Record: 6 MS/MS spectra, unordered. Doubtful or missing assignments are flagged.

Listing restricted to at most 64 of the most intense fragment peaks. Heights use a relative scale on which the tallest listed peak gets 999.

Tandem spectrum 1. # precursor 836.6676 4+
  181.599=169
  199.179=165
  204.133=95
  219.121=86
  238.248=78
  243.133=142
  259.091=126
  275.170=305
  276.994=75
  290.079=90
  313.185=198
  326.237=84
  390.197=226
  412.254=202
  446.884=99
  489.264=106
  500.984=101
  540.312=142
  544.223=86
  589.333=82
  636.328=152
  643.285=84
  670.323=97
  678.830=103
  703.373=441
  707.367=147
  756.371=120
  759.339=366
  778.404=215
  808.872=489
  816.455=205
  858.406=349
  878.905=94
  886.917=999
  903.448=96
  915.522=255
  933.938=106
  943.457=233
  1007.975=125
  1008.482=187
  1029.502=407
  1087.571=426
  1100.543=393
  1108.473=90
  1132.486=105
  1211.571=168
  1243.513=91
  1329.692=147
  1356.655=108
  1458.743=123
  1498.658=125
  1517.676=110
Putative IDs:
1. IAQVQYLVDGLEEIGVVC(+57.02)Q(+0.98)QAGGHAAFVDAGK (0.55)
2. IAQVQYLVDGLEEIGVVC(+57.02)QQ(+0.98)AGGHAAFVDAGK (0.40)
Positional isomers that this scan does not fully resolve.
Ions assigned, assuming the first:
  886.917 y18^2
  808.872 y16^2
  703.373 b6
  1087.571 b10
  1029.502 y11
  1100.543 y12
  759.339 y15^2
  858.406 y17^2
  275.170 y3
  915.522 b8
  943.457 y19^2
  390.197 y4
  778.404 y8
  816.455 b7
  412.254 b4
  313.185 b3
  1008.482 y20^2 isotope
  1211.571 y13-17
  636.328 y6
  707.367 y7
  1329.692 b12
  243.133 internal LE
  540.312 b5
  259.091 internal EE
  1007.975 y20^2
  1458.743 b13
  1517.676 y15
  489.264 y5
  670.323 y14-18^2
  204.133 y2
  290.079 internal C(+57.02)Q(+0.98)

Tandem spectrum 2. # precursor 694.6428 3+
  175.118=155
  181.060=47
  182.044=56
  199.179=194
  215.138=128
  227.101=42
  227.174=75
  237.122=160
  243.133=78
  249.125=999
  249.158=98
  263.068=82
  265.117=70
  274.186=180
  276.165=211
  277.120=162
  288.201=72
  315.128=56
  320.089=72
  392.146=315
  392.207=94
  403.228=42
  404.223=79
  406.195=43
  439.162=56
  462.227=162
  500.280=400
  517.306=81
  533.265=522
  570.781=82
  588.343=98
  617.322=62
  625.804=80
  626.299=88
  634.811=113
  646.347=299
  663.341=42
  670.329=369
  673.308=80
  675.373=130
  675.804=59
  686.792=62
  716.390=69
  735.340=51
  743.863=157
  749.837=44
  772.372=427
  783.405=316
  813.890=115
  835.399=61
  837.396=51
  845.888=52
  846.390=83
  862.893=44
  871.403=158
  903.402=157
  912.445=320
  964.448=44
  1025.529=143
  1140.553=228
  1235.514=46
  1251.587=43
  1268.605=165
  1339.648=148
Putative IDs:
1. M(+31.99)LDM(+15.99)GFAQDIEHIAGETR (0.85)
PTMs: dioxidation on M1 and oxidation on M4
Mass error: -6.2 ppm
Ions assigned:
  249.125 a2
  533.265 y5
  772.372 y14^2
  670.329 y12^2
  912.445 y8
  783.405 y7
  392.146 b3
  646.347 y6
  1140.553 y10
  276.165 y2
  1268.605 y11
  277.120 b2
  462.227 y4
  871.403 y16-64^2
  743.863 y13^2
  903.402 y16^2
  175.118 y1
  1339.648 y12
  1025.529 y9
  215.138 internal IE-28
  813.890 y15-64^2
  634.811 y11^2
  392.207 y7^2
  626.299 y11-17^2
  846.390 y15^2 isotope
  570.781 y10^2
  263.068 internal DM(+15.99)
  625.804 y11-18^2
  673.308 p-64^3
  243.133 internal IE
  320.089 internal DM(+15.99)G
  315.128 internal AQD
  845.888 y15^2
  1235.514 b11-64
  1251.587 y11-17

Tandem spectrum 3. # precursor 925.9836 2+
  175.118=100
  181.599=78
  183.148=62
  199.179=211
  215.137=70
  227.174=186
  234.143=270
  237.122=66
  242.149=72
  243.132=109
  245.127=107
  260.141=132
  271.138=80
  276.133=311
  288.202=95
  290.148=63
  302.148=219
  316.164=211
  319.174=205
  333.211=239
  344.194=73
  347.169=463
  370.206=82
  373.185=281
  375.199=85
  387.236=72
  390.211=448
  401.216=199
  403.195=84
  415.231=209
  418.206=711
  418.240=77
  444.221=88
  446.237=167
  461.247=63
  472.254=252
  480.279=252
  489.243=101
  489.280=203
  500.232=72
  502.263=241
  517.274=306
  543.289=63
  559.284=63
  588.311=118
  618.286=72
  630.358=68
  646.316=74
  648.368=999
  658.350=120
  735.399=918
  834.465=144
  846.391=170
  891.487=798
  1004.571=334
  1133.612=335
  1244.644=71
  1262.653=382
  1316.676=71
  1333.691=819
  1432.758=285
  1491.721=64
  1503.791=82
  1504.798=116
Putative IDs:
1. AGFAAVAEELGVSPAFVSK as its M+1 isotope (0.99)
PTMs: none
Ions assigned:
  648.368 y6
  735.399 y7
  1333.691 y13
  891.487 y9
  418.206 b5
  347.169 b4
  390.211 a5
  1262.653 y12
  1133.612 y11
  1004.571 y10
  276.133 b3
  517.274 b6
  1432.758 y14
  234.143 y2
  480.279 y4
  502.263 internal PAFVS
  333.211 y3
  316.164 internal PAF
  415.231 internal PAFV
  319.174 a4
  489.280 a6
  846.391 b9
  834.465 y8
  658.350 y13-18^2
  588.311 b7
  1504.798 y15 isotope
  243.132 internal EL
  403.195 internal SPAF
  1503.791 y15
  242.149 internal AAV
  1244.644 y12-18
  215.137 internal EL-28
  630.358 y6-18
  290.148 internal FAA

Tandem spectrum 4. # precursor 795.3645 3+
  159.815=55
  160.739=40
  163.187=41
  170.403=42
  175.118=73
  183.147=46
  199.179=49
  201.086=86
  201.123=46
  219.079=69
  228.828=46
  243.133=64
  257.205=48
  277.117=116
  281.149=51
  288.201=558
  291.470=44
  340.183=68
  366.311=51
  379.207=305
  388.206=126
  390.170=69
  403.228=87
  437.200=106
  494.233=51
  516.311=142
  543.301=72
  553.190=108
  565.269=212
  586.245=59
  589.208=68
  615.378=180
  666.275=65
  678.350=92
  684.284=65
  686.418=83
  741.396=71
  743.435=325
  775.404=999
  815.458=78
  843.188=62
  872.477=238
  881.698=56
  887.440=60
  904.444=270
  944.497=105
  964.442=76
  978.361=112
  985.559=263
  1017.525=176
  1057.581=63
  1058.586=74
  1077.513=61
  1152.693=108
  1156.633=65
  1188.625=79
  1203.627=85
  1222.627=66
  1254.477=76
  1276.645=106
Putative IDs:
1. Q(+0.98)DQTDIEM(+15.99)FELLEPIADGFR (0.65)
2. QDQ(+0.98)TDIEM(+15.99)FELLEPIADGFR (0.35)
Positional isomers that this scan does not fully resolve.
Ions assigned, assuming the first:
  775.404 y7
  379.207 y3
  904.444 y8
  565.269 y5
  1017.525 y9
  388.206 y7^2
  978.361 b8
  553.190 internal EM(+15.99)FE
  678.350 y6
  1254.477 b10
  175.118 y1
  340.183 internal LEP
  589.208 b5
  684.284 b6-18
  494.233 y4

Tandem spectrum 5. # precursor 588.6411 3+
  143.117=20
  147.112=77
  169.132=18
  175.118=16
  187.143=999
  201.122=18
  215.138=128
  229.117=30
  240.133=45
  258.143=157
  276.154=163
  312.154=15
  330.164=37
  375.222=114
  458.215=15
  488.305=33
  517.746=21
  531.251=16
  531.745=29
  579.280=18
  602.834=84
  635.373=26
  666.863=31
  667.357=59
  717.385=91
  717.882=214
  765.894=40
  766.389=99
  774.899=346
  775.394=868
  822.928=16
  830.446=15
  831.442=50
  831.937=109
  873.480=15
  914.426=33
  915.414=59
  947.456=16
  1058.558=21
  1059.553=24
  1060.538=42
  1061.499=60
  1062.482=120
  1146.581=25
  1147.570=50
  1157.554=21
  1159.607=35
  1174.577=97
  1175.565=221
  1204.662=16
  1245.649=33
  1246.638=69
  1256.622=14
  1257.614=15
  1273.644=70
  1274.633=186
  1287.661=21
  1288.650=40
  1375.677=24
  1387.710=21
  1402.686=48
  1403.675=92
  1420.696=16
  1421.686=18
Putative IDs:
1. TLDTQ(+0.98)GLRNEFLVEK (0.95)
PTMs: deamidation on Q5
Mass error: -4.9 ppm
Ions assigned:
  187.143 a2
  775.394 y13^2
  717.882 y12^2
  276.154 y2
  258.143 y2-18
  215.138 b2
  375.222 y3
  831.937 y14^2
  766.389 y13-18^2
  602.834 y10^2
  147.112 y1
  667.357 y11^2
  330.164 b3
  488.305 y4
  229.117 internal LD
  635.373 y5
  201.122 internal LD-28
  822.928 y14-18^2
  1204.662 y10
  312.154 b3-18

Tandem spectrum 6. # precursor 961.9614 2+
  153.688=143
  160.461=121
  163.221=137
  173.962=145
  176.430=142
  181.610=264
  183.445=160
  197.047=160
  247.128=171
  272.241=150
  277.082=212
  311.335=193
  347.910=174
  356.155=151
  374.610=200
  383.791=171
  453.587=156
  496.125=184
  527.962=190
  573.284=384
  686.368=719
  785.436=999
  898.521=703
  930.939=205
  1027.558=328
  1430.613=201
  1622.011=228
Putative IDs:
1. TDLDKLVIEM(+15.99)ETNGTID (0.90)
PTMs: oxidation on M10
Mass error: -5.6 ppm
Peptide ends: one end was not made by the enzyme
Ions assigned:
  785.436 b7
  686.368 b6
  898.521 b8
  573.284 b5
  1027.558 b9
  277.082 internal EM(+15.99)
  247.128 y2

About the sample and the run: The protease here was trypsin. Spectra from Orbitrap Fusion Lumos, fragmentation method HCD.